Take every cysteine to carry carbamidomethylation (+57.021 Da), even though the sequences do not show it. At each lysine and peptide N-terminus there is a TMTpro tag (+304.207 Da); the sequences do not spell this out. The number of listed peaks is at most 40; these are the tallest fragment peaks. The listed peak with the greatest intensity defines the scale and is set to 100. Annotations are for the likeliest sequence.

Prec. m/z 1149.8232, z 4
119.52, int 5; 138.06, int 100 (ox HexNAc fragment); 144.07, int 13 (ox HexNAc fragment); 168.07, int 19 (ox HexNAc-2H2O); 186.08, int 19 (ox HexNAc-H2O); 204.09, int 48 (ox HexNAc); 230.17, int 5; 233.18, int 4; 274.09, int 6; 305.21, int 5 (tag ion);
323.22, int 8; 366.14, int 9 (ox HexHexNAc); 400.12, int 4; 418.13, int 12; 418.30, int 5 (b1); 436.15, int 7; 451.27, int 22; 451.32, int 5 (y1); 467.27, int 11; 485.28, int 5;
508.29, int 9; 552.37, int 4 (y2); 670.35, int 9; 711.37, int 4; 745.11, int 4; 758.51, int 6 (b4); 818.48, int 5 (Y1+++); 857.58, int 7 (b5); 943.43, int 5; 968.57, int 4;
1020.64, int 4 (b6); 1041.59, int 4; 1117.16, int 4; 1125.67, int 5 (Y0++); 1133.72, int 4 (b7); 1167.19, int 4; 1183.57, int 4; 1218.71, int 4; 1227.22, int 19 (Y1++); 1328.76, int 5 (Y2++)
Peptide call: LLQVVYLHSNNITK with an N-glycan of about 2346 Da, composition not settled
Probability correct: 90%
Alternative assignments: -

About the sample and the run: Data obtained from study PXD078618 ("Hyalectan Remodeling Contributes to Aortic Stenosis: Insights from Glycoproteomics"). Organism of origin: Homo sapiens. Conditions of this sample: material: aortic valve leaflet; extract: guanidine HCl extract, glycopeptide enriched (HILIC-Z); multiplexed groups: control valve, noncalcified and calcified regions of diseased valve, pooled reference. The peptides come from proteins digested with trypsin. The spectra come from Orbitrap Ascend, and fragmentation was by HCD.